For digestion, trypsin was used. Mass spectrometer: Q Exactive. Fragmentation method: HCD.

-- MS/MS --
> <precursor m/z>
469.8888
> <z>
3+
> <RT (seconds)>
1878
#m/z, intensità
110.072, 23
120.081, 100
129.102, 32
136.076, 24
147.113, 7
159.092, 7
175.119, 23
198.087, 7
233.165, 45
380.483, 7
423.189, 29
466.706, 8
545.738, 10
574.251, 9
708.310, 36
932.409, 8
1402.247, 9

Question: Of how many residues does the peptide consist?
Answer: Residues: 12.

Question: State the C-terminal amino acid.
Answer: Arginine, i.e. R.

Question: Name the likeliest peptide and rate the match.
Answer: FIGSASHDMTWR
Match confidence: very strong, 99%

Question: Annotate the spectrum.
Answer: imm(F) (120.081), a2 (233.165), y5 (708.310), y6 2+ (423.189), y1 (175.119), imm(H) (110.072), y9 2+ (545.738), y10 2+ (574.251), y7 (932.409), y7 2+ (466.706), imm(W) (159.092)

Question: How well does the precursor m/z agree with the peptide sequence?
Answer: Expected m/z 469.8873; deviation +3.2 ppm.